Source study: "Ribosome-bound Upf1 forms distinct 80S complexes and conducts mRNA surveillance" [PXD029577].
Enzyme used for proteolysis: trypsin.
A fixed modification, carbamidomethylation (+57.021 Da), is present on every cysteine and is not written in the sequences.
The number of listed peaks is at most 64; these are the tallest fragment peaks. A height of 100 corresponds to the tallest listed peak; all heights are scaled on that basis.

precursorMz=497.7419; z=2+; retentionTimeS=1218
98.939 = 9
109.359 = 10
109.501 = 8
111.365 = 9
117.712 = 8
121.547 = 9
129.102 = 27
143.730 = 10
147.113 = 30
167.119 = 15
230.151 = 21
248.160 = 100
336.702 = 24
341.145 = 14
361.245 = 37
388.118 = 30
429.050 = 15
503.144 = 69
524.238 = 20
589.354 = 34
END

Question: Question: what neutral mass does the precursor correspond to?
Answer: 993.469 Da, which is the difference m/z − 1.00728 multiplied by 2.

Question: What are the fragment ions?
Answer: y1-H2O at 129.102, y1 at 147.113, y2-H2O at 230.151, y2 at 248.160, y3 at 361.245, b3-H2O at 388.118, b4-H2O at 503.144, y5 at 589.354

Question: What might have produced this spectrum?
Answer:
1. EEM[+15.9949]DLITK 0.99